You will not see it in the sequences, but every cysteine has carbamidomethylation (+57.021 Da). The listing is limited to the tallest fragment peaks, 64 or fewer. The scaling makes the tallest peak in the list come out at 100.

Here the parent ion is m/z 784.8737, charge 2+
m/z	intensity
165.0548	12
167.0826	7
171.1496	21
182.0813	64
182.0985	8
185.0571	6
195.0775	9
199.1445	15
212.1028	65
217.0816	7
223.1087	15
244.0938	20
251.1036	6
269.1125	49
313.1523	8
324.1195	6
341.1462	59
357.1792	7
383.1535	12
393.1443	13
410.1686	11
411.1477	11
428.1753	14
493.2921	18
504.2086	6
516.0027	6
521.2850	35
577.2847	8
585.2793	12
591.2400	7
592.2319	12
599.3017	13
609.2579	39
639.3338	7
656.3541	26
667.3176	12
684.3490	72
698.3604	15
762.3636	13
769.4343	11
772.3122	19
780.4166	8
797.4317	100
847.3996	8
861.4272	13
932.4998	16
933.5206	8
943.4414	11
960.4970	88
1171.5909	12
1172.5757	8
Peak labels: a2 at 171.1496, y1 at 182.0813, b2 at 199.1445, int PN at 212.1028, int ES at 217.0816, int NE at 244.0938, y2-H2O at 251.1036, y2 at 269.1125, int PNE at 341.1462, int PNES at 428.1753, a5 at 493.2921, int YPNE at 504.2086, b5 at 521.2850, y5-H2O at 591.2400, y5-NH3 at 592.2319, y5 at 609.2579, a6 at 656.3541, b6-NH3 at 667.3176, b6 at 684.3490, a7 at 769.4343, y6 at 772.3122, b7 at 797.4317, a8 at 932.4998, b8 at 960.4970, b10 at 1171.5909
Peptide call: VVANHYIYPNESY
Certainty: almost certain
Chemical formula: C73H101N17O22 | Precursor mass error: +1.4 ppm | Share of listed intensity explained: 76% | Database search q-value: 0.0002 | Measured neutral mass: 1567.733 Da

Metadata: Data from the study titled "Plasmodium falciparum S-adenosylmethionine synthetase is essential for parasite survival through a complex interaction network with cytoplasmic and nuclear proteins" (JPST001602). Sample details: organism: Plasmodium falciparum; strain: NF54; extract: streptavidin pull-down of biotinylated proteins; method: nanoLC-MS/MS Orbitrap Exploris 480 DDA positive mode. Protease for the digest: trypsin. Peptide fragmentation: HCD.